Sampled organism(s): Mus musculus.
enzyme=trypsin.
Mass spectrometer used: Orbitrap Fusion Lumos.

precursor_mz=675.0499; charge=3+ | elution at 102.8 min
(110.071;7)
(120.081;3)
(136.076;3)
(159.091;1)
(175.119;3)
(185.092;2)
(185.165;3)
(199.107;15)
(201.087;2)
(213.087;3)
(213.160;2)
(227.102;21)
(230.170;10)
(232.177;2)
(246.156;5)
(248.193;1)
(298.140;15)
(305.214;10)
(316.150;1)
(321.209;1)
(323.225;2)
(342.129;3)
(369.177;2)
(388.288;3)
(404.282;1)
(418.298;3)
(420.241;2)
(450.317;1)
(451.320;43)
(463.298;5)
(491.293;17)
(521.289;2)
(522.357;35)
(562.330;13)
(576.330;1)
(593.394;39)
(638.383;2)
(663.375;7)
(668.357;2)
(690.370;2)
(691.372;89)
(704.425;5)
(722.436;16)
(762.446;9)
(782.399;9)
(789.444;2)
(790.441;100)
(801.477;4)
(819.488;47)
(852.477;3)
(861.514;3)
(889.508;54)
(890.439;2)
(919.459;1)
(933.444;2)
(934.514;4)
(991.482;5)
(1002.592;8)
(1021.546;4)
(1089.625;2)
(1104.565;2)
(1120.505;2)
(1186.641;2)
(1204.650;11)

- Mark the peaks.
  159.091 [immonium W], 185.092 [int(DP-CO)], 185.165 [int(VL-CO)], 199.107 [int(PE-CO)], 201.087 [int(AE)], 213.087 [int(DP)], 213.160 [int(VL)], 227.102 [int(PE)], 298.140 [int(PEA)], 305.214 [cleaved tag], 316.150 [int(LSD)], 342.129 [int(DPE)], 369.177 [int(PEAA)], 451.320 [y1+], 463.298 [a1+], 491.293 [b1+], 522.357 [y2+], 562.330 [b2+], 593.394 [y3+], 663.375 [a3+], 691.372 [b3+], 704.425 [y4-H2O+], 722.436 [y4+], 762.446 [a4+], 790.441 [b4+], 801.477 [y5-H2O+], 819.488 [y5+], 861.514 [a5+], 889.508 [b5+], 934.514 [y6+], 1002.592 [b6+], 1021.546 [y7+], 1089.625 [b7+], 1186.641 [b8-H2O+], 1204.650 [b8+]

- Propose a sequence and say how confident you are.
    [+304.2071]-WAEVVLSDPEAAK[+304.2071] [99%]
Looks chimeric with: [+304.2071]-DTFNHLTTWLEDAR, charge 3, m/z 675.01; its peaks: 175.119 [y1+], 246.156 [y2+], 521.289 [b2+], 668.357 [b3+], 782.399 [b4+], 890.439 [y7+], 919.459 [b5+], 991.482 [y8+], 1104.565 [y9+]